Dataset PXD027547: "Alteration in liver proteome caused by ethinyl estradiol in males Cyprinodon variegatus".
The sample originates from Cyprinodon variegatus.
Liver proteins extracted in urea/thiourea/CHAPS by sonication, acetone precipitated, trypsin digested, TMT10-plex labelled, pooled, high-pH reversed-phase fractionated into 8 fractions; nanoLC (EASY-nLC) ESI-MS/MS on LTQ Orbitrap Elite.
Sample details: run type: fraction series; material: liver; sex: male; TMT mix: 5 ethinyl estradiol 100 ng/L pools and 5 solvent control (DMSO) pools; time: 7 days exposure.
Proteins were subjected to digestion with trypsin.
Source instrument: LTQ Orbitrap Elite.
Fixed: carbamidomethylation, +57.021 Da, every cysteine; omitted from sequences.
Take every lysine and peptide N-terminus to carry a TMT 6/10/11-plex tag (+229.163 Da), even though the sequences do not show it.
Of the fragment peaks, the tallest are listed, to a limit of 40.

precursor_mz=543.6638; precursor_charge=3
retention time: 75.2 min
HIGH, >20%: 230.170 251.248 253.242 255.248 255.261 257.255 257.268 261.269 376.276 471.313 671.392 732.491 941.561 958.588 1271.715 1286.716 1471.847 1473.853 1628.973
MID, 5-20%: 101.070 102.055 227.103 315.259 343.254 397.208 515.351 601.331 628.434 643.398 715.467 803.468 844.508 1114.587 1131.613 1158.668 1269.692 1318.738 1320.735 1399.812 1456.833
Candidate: LQAEPESLRK
Confidence in the match: 0.99
Elemental formula: C66[13C]8H127N17[15N]2O21
Measured neutral mass: 1627.970 Da
Order not shown by the fragments: A3-E4, P5-E6, S7-R9
Marked peaks: 101.070 = Q immonium, 102.055 = E immonium, 230.170 = intact tag, 315.259 = a1, 343.254 = b1, 376.276 = y1, 471.313 = b2, 515.351 = y2-NH3, 628.434 = y3-NH3, 643.398 = a4, 671.392 = b4, 715.467 = y4-NH3, 732.491 = y4, 844.508 = y5-NH3, 941.561 = y6-NH3, 958.588 = y6, 1158.668 = y8, 1269.692 = y9-NH3, 1286.716 = y9, 1628.973 = p